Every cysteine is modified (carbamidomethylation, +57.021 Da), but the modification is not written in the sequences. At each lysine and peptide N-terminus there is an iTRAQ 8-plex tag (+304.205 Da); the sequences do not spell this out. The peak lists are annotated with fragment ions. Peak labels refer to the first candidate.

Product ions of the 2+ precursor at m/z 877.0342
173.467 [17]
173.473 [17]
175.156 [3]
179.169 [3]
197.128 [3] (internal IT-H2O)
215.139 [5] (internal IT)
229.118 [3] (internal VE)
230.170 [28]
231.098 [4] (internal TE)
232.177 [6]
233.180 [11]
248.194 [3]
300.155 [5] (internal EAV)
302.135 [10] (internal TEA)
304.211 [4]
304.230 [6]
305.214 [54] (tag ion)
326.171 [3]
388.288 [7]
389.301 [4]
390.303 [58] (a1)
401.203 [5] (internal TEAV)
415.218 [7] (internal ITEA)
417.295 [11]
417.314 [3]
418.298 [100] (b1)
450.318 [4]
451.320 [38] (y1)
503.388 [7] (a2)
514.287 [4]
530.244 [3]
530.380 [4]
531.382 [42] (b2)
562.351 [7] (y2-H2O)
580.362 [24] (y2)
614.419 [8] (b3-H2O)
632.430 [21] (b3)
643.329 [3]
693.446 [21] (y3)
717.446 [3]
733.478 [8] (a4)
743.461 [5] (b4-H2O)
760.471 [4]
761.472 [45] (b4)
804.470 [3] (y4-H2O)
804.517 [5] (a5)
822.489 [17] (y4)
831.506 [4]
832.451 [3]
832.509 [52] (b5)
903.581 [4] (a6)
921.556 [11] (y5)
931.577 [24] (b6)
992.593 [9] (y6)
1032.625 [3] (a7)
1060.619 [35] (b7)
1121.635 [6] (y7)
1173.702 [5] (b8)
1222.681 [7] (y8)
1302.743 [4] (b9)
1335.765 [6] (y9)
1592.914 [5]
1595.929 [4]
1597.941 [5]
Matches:
1. IITEAVEIEK: 99%
Modified residues: only the fixed ones
Mass error: +2.5 ppm
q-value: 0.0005
Organism: Saccharomyces cerevisiae
Precursor neutral mass: 1752.054 Da

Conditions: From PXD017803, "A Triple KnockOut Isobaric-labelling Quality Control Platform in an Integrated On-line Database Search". Organism: Saccharomyces cerevisiae. The study presents a quality control platform for isobaric-tag (TMTpro) quantification built on a Triple Knock-Out yeast digest standard, in which knockout channels reveal ratio compression from ion interference. Labelled standard digests are acquired with different acquisition methods to compare interference and instrument performance. The protease used was trypsin. Ion dissociation was performed by HCD.